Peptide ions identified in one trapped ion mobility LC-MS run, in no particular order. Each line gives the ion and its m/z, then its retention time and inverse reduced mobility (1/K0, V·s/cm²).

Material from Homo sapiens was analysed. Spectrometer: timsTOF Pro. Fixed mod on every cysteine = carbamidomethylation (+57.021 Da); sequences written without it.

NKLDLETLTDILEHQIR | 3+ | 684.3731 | 89.9 min | 0.945
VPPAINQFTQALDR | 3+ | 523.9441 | 70.8 min | 0.804
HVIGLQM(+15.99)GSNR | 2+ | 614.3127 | 21.2 min | 0.905
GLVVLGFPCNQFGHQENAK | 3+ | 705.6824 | 66.3 min | 0.923
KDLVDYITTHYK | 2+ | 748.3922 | 53.1 min | 1.057
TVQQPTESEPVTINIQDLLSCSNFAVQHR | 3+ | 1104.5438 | 90.8 min | 1.067
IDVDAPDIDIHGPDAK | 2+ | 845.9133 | 55.8 min | 1.074
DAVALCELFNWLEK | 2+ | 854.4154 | 108.4 min | 1.076
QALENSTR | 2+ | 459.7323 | 5.2 min | 0.817
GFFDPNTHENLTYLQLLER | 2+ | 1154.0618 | 86.8 min | 1.253
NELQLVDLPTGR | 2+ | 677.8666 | 64.7 min | 0.965
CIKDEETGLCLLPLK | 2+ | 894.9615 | 66.2 min | 1.135
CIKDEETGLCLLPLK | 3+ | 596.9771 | 66.2 min | 0.905
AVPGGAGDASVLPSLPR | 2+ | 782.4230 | 61.8 min | 1.019
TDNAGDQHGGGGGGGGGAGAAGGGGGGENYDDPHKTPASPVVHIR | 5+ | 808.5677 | 33.2 min | 1.032
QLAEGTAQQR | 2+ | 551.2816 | 14.7 min | 0.864
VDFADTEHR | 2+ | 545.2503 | 23.7 min | 0.874
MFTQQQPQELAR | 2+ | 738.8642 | 40.0 min | 0.997
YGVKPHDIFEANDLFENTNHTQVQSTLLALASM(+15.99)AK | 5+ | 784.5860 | 88.0 min | 1.038
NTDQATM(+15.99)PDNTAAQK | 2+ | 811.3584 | 16.3 min | 1.008
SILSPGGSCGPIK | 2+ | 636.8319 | 44.7 min | 0.924
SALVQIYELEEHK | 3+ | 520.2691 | 58.1 min | 0.816
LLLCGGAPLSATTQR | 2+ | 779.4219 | 57.2 min | 1.042
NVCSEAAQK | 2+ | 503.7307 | 7.6 min | 0.824
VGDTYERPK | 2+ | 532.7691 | 14.4 min | 0.874
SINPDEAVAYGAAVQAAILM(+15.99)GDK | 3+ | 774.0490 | 92.2 min | 1.040
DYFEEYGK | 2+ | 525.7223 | 42.9 min | 0.880
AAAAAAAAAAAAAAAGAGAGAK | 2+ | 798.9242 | 54.4 min | 1.068
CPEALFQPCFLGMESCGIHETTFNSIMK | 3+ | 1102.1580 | 72.3 min | 1.217
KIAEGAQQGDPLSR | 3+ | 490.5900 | 26.9 min | 0.786
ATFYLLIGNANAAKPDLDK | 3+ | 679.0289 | 70.3 min | 0.962
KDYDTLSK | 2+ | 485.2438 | 13.9 min | 0.810
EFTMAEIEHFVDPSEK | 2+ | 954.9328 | 82.6 min | 1.159
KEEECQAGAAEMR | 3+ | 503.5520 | 17.1 min | 0.759
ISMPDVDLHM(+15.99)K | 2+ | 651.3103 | 47.5 min | 0.969
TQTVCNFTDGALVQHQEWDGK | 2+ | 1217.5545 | 57.0 min | 1.272
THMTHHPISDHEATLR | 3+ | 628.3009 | 17.4 min | 0.875
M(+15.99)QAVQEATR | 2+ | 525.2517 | 12.5 min | 0.823
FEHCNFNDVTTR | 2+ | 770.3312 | 32.7 min | 1.011
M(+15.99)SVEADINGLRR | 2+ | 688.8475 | 37.7 min | 1.010
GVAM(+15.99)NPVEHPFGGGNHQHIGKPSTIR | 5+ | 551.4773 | 36.5 min | 0.910
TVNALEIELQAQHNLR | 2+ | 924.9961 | 60.4 min | 1.214
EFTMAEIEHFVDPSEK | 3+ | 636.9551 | 82.6 min | 0.876
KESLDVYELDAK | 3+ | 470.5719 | 44.5 min | 0.782
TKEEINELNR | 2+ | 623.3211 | 22.0 min | 0.920
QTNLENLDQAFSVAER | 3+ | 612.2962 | 69.7 min | 0.908
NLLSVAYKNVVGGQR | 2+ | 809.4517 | 65.4 min | 1.128
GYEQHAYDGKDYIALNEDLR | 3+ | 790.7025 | 51.4 min | 0.945
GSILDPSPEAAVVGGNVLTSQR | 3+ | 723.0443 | 74.5 min | 1.017
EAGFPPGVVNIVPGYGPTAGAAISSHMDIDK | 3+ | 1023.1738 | 85.4 min | 1.260
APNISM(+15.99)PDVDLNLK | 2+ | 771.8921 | 59.3 min | 1.020
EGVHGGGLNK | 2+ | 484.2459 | 1.7 min | 0.807
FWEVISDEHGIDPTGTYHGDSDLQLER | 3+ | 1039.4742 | 72.3 min | 1.104
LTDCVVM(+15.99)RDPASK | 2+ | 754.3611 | 27.4 min | 1.038
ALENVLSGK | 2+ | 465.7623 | 39.8 min | 0.809
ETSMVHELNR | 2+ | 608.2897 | 25.9 min | 0.913